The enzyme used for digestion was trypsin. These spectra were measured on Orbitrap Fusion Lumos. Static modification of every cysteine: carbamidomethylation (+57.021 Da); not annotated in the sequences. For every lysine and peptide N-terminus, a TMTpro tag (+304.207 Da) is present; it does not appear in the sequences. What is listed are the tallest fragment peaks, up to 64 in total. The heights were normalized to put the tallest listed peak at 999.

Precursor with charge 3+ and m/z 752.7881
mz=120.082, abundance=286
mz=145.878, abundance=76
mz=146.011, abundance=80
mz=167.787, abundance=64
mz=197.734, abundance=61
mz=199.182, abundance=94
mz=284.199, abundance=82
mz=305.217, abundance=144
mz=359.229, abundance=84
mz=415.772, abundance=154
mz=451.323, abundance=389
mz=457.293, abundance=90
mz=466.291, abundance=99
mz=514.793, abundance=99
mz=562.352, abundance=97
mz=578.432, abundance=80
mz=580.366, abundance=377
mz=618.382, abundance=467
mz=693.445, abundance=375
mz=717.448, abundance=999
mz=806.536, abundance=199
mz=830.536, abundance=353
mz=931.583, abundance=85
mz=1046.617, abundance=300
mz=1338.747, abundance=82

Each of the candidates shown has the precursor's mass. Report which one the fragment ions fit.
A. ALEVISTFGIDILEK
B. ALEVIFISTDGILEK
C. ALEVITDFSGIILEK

ALEVITDFSGIILEK, listed as C. Per candidate, the matched b and y ions number 7 for A, 7 for B and 9 for C.

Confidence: 0.99
Matched peaks: y1+ (451.323), y2+ (580.366), y3+ (693.445), y4+ (806.536), b3+ (618.382), b4+ (717.448), b5+ (830.536), b6+ (931.583), b7+ (1046.617), y2-H2O+ (562.352), internal-GII (284.199), Imm-F (120.082), whole tag (305.217)